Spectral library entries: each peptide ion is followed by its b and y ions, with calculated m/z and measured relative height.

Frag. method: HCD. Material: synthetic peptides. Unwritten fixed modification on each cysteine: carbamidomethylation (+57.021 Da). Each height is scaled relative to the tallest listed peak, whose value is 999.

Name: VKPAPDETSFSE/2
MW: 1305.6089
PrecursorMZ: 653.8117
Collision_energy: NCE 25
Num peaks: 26
148.060 365 y1
228.171 532 b2
235.092 999 y2
369.195 2 b7 2+
382.161 116 y3
396.261 85 b4
419.719 7 b8 2+
463.235 19 b9 2+
469.193 31 y4
493.313 5 b5
536.769 33 b10 2+
570.241 29 y5
580.285 115 b11 2+
604.278 21 y11 2+
608.340 19 b6
699.283 11 y6
737.383 32 b7
814.310 4 y7
838.430 45 b8
911.363 117 y8
925.463 111 b9
982.400 7 y9
1072.531 281 b10
1079.453 381 y10
1159.563 103 b11
1207.548 10 y11

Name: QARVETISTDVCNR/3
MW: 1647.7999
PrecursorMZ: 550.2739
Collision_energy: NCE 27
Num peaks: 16
175.119 99 y1
343.185 125 b6 2+
382.671 130 y6 2+
399.727 131 b7 2+
426.187 85 y7 2+
443.243 96 b8 2+
449.193 500 y3
533.253 230 y9 2+
548.261 563 y4
584.315 144 b5
663.288 638 y5
685.363 999 b6
764.336 524 y6
798.447 500 b7
851.368 913 y7
885.479 159 b8

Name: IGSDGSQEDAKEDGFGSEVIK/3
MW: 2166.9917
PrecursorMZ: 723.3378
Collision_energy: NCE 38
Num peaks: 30
147.113 999 y1
171.113 968 b2
258.145 191 b3
260.197 938 y2
359.265 357 y3
373.172 299 b4
430.193 30 b5
488.308 137 y4
575.340 128 y5
604.812 101 y11 2+
632.361 409 y6
640.330 101 y12 2+
697.844 60 y13 2+
762.365 56 y14 2+
774.326 50 b8
779.430 115 y7
826.394 23 y15 2+
836.451 436 y8
869.910 53 y16 2+
898.421 108 y17 2+
951.478 286 y9
955.934 43 y18 2+
960.391 74 b10
999.450 27 y19 2+
1027.961 102 y20 2+
1080.521 367 y10
1208.616 179 y11
1279.653 159 y12
1394.680 142 y13
1523.722 93 y14

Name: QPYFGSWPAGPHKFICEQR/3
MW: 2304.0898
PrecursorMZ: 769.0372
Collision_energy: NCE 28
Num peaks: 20
175.119 29 y1
226.119 20 b2
303.178 119 y2
490.753 30 y7 2+
559.282 19 y8 2+
592.251 32 y4
607.809 32 y9 2+
636.319 126 y10 2+
671.838 61 y11 2+
705.335 95 y5
720.364 966 y12 2+
727.354 26 b13 2+
813.404 275 y13 2+
852.403 192 y6
856.920 265 y14 2+
857.430 254 b15 2+
885.431 999 y15 2+
958.965 255 y16 2+
980.498 86 y7
1040.497 270 y17 2+

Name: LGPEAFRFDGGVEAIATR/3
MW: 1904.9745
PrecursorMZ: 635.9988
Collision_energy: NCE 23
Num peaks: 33
171.113 147 b2
175.119 25 y1
268.166 25 b3
276.167 78 y2
330.687 83 y6 2+
347.204 301 y3
380.222 57 y7 2+
386.211 28 b7 2+
397.208 78 b4
460.288 368 y4
468.245 104 b5
517.259 154 b9 2+
531.325 472 y5
568.291 34 y11 2+
574.280 165 b11 2+
615.314 66 b6
623.814 331 b12 2+
646.341 151 y12 2+
660.367 697 y6
688.336 340 b13 2+
719.875 651 y13 2+
723.854 257 b14 2+
755.394 700 y14 2+
759.436 67 y7
771.415 30 b7
780.396 54 b15 2+
819.915 295 y15 2+
868.442 688 y16 2+
873.479 135 y9
896.952 999 y17 2+
988.506 27 y10
1147.553 99 b11
1246.621 77 b12

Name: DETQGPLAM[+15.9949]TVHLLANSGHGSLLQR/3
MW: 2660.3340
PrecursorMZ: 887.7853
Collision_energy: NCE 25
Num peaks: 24
175.119 50 y1
245.077 200 b2
346.124 102 b3
405.733 14 y7 2+
474.183 68 b4
531.205 144 b5
534.781 27 y10 2+
570.299 52 y11 2+
673.399 29 y6
741.341 24 b7
751.913 72 y14 2+
797.401 21 b15 2+
812.378 26 b8
851.971 81 y16 2+
925.489 214 y17 2+
961.007 175 y18 2+
994.978 18 b19 2+
1017.549 25 y19 2+
1066.076 615 y20 2+
1068.554 51 y10
1094.586 999 y21 2+
1139.592 25 y11
1158.616 119 y22 2+
1209.140 57 y23 2+

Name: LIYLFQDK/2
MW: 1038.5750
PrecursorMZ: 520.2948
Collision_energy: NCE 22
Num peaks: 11
147.113 23 y1
227.175 534 b2
390.198 20 y3
390.239 94 b3
407.211 108 y6 2+
463.753 36 y7 2+
503.323 73 b4
537.267 164 y4
650.351 154 y5
813.414 999 y6
926.498 50 y7

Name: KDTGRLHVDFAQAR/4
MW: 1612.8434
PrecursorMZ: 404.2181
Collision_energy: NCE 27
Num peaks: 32
175.119 152 y1
187.611 27 y3 2+
223.130 35 y4 2+
244.129 27 b2
246.156 419 y2
270.152 20 b7 3+
296.664 29 y5 2+
303.175 9 b8 3+
341.517 324 b9 3+
374.215 999 y3
390.540 34 b10 3+
404.725 474 b7 2+
414.219 15 b11 3+
445.252 568 y4
454.259 97 b8 2+
457.581 54 y12 3+
472.241 6 y8 2+
495.923 142 y13 3+
511.773 785 b9 2+
528.783 6 y9 2+
585.307 388 b10 2+
592.320 385 y5
606.833 31 y10 2+
620.825 110 b11 2+
635.344 15 y11 2+
671.383 8 b6
684.855 5 b12 2+
685.868 6 y12 2+
707.347 203 y6
806.416 17 y7
808.442 15 b7
1022.538 4 b9

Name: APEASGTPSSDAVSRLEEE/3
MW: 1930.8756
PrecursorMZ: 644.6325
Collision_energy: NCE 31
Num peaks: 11
148.060 69 y1
169.097 813 b2
277.103 76 y2
456.209 18 b5
513.230 34 b6
710.334 28 y13 2+
817.879 20 y16 2+
828.397 19 b17 2+
882.400 999 y17 2+
930.927 85 y18 2+
1257.559 103 b14